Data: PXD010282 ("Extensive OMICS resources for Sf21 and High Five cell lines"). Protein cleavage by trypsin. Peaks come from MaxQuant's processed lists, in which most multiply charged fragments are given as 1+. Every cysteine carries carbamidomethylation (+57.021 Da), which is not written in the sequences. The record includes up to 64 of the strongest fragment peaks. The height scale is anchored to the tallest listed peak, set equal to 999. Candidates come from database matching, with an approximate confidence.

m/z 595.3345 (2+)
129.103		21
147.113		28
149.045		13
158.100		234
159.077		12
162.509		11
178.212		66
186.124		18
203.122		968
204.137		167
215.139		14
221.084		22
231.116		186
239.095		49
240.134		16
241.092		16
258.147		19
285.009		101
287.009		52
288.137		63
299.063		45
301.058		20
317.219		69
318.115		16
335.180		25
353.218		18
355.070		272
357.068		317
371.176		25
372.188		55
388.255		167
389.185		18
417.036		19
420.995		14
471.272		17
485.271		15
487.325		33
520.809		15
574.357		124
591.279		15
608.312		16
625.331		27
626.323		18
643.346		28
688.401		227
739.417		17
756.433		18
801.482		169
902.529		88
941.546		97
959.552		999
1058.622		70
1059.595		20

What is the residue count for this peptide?
Residue count: 12.

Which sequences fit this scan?
MVGTLNSVAIGK
How sure: 99%
Lower-ranked matches: -

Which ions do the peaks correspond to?
147.113 is y1; 204.137 is y2; 317.219 is y3; 388.255 is y4; 487.325 is y5; 574.357 is y6; 688.401 is y7; 801.482 is y8; 902.529 is y9; 959.552 is y10; 1058.622 is y11; 231.116 is b2; 288.137 is b3; 389.185 is b4; 129.103 is y1-H2O; 186.124 is y2-H2O; 941.546 is y10-H2O; 471.272 is y10-H2O++; 520.809 is y11-H2O++; 371.176 is b4-H2O; 203.122 is a2; 159.077 is internal-GT; 215.139 is internal-TL; 240.134 is internal-VGT-H2O; 258.147 is internal-VGT; 372.188 is internal-NSVA

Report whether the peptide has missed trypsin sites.
Zero missed sites.

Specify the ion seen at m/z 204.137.
The annotation at m/z 204.137 is y2, which stands for the last 2 residues (GK), charge 1+.